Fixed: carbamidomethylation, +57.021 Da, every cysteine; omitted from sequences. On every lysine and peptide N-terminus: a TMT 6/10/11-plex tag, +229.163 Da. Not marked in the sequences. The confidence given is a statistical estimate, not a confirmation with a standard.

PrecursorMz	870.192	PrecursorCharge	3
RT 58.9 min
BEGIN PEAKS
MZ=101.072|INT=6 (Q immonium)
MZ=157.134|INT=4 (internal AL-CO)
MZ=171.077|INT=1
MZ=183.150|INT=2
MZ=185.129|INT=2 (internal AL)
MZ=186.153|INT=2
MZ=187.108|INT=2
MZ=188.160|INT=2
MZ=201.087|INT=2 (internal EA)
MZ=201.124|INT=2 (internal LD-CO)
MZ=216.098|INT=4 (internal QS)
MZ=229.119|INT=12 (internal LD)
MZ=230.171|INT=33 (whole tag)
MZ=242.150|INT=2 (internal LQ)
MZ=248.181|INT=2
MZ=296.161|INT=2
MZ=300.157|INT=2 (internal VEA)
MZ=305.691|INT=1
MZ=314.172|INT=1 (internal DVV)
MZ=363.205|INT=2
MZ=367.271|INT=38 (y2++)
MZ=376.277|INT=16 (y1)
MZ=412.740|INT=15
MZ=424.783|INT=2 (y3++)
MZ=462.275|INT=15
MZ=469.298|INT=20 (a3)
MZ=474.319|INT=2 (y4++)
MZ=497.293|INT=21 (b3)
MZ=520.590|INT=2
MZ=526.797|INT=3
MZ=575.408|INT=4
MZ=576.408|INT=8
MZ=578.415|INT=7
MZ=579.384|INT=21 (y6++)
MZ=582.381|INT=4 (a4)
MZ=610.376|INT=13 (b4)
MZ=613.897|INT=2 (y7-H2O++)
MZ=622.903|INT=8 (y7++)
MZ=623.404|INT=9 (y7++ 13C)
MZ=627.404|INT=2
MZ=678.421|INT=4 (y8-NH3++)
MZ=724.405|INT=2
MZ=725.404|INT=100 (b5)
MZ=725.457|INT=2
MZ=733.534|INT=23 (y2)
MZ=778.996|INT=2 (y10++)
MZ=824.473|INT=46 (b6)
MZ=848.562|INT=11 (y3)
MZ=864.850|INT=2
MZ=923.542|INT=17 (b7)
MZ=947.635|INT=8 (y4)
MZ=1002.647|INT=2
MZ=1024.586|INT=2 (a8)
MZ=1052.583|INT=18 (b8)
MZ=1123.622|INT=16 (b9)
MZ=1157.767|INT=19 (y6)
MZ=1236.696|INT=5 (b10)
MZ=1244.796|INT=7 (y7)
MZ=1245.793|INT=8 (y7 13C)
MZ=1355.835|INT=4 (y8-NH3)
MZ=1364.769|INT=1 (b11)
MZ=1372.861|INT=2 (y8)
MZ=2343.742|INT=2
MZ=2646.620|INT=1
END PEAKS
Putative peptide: D(-h2o)GLLDVVEALQSPLVDKK, 0.85
Formula: C110[13C]12H205N24[15N]3O34 | Theoretical neutral mass: 2607.5456 Da | Intensity explained: 86% | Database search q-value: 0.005 | Protein: Acyl-coenzyme A thioesterase 2, mitochondrial (Acot2, Q9QYR9) | Position in protein: 328-345 | Organism: Mus musculus | Neutral mass: 2607.554 Da | Residues whose order the peaks leave open: D1-L3, P13-L14

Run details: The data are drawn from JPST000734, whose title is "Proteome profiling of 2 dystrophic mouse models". The sample derives from Mus musculus. Sample details: strain: C57BL/6 background; material: tibialis anterior muscle; health: mixed: healthy and Duchenne muscular dystrophy models; time: 80 weeks of age; multiplexed genotypes: wild type, mdx, mdx52 (3 mice each); fraction: IEF fraction 56. enzyme=trypsin. The measurements used Q Exactive as the mass spectrometer and HCD for fragmentation.